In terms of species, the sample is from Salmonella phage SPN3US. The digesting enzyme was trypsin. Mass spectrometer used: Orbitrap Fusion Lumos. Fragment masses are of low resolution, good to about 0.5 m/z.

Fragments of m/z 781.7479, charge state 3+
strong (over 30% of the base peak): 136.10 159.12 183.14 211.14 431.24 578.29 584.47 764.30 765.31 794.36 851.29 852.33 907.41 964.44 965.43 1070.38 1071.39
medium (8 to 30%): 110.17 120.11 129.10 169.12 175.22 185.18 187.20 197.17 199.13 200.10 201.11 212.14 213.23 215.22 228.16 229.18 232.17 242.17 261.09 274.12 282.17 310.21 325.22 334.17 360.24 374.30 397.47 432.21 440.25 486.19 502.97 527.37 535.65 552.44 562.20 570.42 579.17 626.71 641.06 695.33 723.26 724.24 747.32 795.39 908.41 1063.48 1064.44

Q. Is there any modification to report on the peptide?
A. None.

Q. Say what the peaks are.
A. y(2) +GR = 232.17, y(3) +Q = 360.24, y(4) +A = 431.24, y(5) +F = 578.29, y(6) +W = 764.30, y(7) +S = 851.29, y(8) +I = 964.44, y(9) +V = 1063.48, b(2) +VQ = 228.16, b(6) = 723.26, b(7) +A = 794.36, b(8) +I = 907.41, b(9) +Y = 1070.38, b(9)++ = 535.65, b(10)++ +P = 584.47, b(11)++ +L = 641.06, a(6) = 695.33, y(6)-NH3 or b(13)++ = 747.32, immonium F = 120.11, immonium Y = 136.10, immonium W = 159.12, y(4) isotope = 432.21, y(5) isotope = 579.17, y(6) isotope = 765.31, b(7) isotope = 795.39, y(7) isotope = 852.33, b(8) isotope = 908.41, y(8) isotope = 965.43, y(9) isotope = 1064.44, b(9) isotope = 1071.39

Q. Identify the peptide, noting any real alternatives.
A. VQTQEHAIYPLVISWFAQGR
How sure: 99%

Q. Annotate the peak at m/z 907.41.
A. It is b(8) at m/z 907.41: the first 8 residues (VQTQEHAI), charge 1+.